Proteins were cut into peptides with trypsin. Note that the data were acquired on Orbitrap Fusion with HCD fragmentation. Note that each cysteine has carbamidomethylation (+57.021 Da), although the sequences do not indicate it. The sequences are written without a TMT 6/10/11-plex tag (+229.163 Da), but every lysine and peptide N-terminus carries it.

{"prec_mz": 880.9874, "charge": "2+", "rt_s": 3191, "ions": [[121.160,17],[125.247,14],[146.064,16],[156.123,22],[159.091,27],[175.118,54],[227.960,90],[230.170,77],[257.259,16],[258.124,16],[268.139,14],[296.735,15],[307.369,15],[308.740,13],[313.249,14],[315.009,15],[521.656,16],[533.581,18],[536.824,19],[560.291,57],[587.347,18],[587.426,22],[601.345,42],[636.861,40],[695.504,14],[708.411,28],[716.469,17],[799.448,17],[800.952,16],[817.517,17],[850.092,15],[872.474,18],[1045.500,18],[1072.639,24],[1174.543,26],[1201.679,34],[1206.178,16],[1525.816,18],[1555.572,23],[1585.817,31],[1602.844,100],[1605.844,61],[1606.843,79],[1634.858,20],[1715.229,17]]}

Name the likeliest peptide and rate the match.
* KEELNEAWQR | very high

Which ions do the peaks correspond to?
y1 +R (175.118), y4 +AWQ (560.291), y8 (1045.500), y9 +E (1174.543), b1 +K (587.426), b2 +E (716.469), b5 +ELN (1072.639), b5^2 (536.824), b6 +E (1201.679), b6^2 (601.345), b7^2 +A (636.861), a3 (817.517), parent-NH3^2 (872.474), imm. W (159.091), intact tag (230.170)

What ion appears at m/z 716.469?
Peak m/z 716.469 -> b2: the first 2 residues (KE), charge 1+.

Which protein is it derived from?
Spectrin alpha chain (alpha-Spec, P13395), residues 233 to 242.

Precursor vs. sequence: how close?
The expected m/z is 880.9884, making the error -1.2 ppm.